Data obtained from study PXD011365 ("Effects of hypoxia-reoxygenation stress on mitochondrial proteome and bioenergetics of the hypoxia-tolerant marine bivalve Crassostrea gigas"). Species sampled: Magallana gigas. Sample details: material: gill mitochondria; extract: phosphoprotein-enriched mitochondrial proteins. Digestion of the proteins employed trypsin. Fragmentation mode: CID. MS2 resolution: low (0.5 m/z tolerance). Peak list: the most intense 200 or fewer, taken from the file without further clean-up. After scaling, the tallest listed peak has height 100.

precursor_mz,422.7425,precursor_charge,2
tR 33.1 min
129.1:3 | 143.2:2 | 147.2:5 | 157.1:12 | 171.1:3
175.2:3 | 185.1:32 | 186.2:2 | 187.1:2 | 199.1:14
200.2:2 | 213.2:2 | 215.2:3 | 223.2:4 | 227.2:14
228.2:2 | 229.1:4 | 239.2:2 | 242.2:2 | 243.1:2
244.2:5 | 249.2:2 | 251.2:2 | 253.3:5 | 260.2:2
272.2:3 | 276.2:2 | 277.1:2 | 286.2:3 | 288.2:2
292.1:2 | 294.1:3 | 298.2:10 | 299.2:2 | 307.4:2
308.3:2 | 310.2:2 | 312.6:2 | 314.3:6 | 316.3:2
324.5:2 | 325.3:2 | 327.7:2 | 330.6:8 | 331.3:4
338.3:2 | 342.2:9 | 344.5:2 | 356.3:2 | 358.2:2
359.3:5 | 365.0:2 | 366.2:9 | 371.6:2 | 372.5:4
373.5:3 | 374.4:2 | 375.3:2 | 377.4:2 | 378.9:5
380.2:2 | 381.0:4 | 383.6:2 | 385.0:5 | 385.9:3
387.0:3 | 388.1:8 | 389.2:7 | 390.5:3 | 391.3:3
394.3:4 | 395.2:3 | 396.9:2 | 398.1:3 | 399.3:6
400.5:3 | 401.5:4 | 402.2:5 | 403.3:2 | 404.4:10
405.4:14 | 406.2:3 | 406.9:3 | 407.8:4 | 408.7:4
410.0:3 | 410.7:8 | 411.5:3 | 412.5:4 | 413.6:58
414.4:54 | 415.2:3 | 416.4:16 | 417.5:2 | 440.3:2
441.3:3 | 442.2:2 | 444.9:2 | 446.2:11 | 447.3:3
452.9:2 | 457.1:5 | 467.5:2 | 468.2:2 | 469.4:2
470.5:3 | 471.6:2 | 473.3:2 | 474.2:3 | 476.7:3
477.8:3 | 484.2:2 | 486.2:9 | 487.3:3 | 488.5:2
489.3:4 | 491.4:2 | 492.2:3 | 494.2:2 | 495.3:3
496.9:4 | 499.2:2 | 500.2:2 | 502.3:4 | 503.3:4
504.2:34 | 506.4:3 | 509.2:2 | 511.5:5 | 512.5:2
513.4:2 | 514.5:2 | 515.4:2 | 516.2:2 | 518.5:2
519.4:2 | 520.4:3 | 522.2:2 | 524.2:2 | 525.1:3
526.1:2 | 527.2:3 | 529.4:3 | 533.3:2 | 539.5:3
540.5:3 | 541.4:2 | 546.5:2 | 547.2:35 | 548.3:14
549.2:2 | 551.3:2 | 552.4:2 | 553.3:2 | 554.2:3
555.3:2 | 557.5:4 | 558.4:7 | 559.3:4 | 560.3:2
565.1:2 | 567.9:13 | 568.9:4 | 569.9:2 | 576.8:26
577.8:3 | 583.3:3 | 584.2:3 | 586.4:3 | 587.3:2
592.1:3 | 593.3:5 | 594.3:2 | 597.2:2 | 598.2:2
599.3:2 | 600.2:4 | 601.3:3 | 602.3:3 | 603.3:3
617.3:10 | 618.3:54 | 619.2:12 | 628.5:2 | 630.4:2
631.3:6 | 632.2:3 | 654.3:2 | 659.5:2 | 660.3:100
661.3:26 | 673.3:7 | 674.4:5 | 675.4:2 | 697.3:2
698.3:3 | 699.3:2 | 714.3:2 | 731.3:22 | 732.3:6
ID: IAITSPDK, probability 99%
PTMs: none
Monoisotopic mass: 843.4702 Da
Intensity explained: 34%
Backbone bonds with an ion: 7 of 7
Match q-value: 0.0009
Order not fixed by the main ion series: none
Fragment matches: y6 660.3, p-H2O^2 413.6, y5 547.2, b2 185.1, y6 isotope 661.3, y7 731.3, y5 isotope 548.3, a2 157.1, y4 446.2, b3 298.2, y3-NH3 342.2, y7^2 366.2, b5 486.2, y6^2 330.6, y7 isotope 732.3, b4 399.3, b7 698.3, b6 583.3, b5 isotope 487.3, y4 isotope 447.3, b5-H2O 468.2, b7 isotope 699.3